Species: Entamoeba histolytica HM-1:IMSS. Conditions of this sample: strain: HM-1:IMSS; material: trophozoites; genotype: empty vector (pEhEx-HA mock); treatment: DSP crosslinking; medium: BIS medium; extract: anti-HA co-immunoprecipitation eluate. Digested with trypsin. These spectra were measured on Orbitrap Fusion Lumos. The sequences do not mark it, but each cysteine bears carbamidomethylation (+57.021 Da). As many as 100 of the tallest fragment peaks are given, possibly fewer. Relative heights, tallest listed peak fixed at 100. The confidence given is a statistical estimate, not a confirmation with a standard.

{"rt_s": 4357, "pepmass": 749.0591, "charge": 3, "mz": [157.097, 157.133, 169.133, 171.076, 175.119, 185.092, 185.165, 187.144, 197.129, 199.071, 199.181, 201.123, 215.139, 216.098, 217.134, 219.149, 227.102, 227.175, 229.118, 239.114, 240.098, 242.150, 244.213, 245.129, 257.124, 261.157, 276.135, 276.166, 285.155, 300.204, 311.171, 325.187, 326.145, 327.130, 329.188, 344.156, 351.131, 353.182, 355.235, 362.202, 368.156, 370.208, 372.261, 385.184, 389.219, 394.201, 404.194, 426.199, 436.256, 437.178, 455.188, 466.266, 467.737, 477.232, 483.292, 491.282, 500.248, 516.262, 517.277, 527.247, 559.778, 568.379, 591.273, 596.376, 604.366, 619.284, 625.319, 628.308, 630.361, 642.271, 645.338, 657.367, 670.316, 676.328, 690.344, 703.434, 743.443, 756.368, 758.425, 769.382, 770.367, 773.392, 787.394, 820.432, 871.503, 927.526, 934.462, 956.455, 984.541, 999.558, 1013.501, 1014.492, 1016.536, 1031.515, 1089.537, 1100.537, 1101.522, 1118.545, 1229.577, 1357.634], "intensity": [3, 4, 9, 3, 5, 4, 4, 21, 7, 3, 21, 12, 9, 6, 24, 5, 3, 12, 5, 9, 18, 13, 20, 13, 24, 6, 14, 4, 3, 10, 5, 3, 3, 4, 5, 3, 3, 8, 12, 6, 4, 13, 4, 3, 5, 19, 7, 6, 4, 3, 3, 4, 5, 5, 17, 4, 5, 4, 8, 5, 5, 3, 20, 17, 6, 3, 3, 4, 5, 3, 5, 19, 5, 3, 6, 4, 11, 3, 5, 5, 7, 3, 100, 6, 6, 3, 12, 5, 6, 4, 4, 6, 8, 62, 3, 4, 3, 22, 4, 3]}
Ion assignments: 157.10 [internal SP-CO], 169.13 [internal PV-CO], 185.09 [internal SP], 197.13 [internal PV], 199.18 [a2], 216.10 [internal QS], 217.13 [internal PF-CO], 227.18 [b2], 242.15 [internal LQ], 245.13 [internal PF], 257.12 [internal QQ], 261.16 [y2], 276.14 [internal FQ], 311.17 [internal PVN], 326.15 [internal QQS-H2O], 344.16 [internal QQS], 355.24 [b3], 362.20 [y3], 370.21 [internal LQQ], 385.18 [internal QQQ], 389.22 [internal QLF], 394.20 [y7²⁺], 404.19 [internal FQQ], 426.20 [internal PVND], 466.27 [b4-NH3], 467.74 [y8²⁺], 477.23 [y4], 483.29 [b4], 516.26 [y9²⁺], 517.28 [internal QQLF], 527.25 [internal PVNDT], 559.78 [y10²⁺], 568.38 [a5], 591.27 [y5], 596.38 [b5], 670.32 [internal PFPVND], 690.34 [y6], 743.44 [b6], 769.38 [y7-H2O], 770.37 [y7-NH3], 787.39 [y7], 871.50 [b7], 934.46 [y8], 999.56 [b8], 1013.50 [y9-H2O], 1014.49 [y9-NH3], 1031.52 [y9], 1100.54 [y10-H2O], 1101.52 [y10-NH3], 1118.55 [y10], 1229.58 [y11-NH3], 1357.63 [y12-NH3]
Best hit: ILQQLFQQQSPFPVNDTNK 0.99
Formula: C101H157N27O31; Error: +0.7 ppm; Intensity explained: 68%; Protein: Ras GTPase activating protein, putative (EHI_035800, C4LY07); Residues: 409-427; Measured neutral mass: 2244.155 Da; Residues whose order the peaks leave open: N18-K19